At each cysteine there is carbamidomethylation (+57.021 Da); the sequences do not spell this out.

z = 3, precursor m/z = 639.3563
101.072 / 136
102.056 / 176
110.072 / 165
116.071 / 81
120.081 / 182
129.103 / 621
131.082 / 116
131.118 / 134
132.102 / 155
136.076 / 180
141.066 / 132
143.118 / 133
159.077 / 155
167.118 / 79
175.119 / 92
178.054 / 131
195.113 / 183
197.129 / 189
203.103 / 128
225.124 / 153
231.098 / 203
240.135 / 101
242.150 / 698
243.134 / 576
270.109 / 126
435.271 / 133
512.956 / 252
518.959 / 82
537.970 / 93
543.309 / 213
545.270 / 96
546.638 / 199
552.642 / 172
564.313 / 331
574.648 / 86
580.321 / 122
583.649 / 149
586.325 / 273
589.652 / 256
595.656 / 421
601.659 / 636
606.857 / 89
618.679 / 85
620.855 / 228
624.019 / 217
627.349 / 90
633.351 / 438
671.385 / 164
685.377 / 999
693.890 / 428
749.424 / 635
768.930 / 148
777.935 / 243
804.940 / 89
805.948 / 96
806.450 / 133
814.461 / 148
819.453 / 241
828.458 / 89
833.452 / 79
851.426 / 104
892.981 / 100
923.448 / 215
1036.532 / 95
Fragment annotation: 132.102 -> y1 | 435.271 -> b7++ | 564.313 -> b9++ | 620.855 -> b10++ | 685.377 -> b11++ | 749.424 -> b12++ | 777.935 -> b13++ | 828.458 -> b14++ | 892.981 -> b15++ | 243.134 -> y2-H2O | 768.930 -> b13-H2O++ | 819.453 -> b14-H2O++ | 633.351 -> precursor-H2O+++ | 102.056 -> immonium E
ID: KREVSLREEIEKGTEL, probability 0.99
Calculated mass: 1915.0375 Da | Share of listed intensity explained: 33% | Source protein: Thymosin beta (BOX15_Mlig016979g1, A0A267DFY6) | Position in protein: 44-59 | Species: Macrostomum lignano | Observed mass: 1915.047 Da | Stretches of unproven order: K1-R7

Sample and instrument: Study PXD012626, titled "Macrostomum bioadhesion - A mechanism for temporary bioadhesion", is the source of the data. The sample derives from Macrostomum lignano. Experimental condition: strain: DV1; material: tail tissue; extract: deglycosylated. Digestion enzyme: Lys-N. The spectra come from Q Exactive, and fragmentation was by HCD.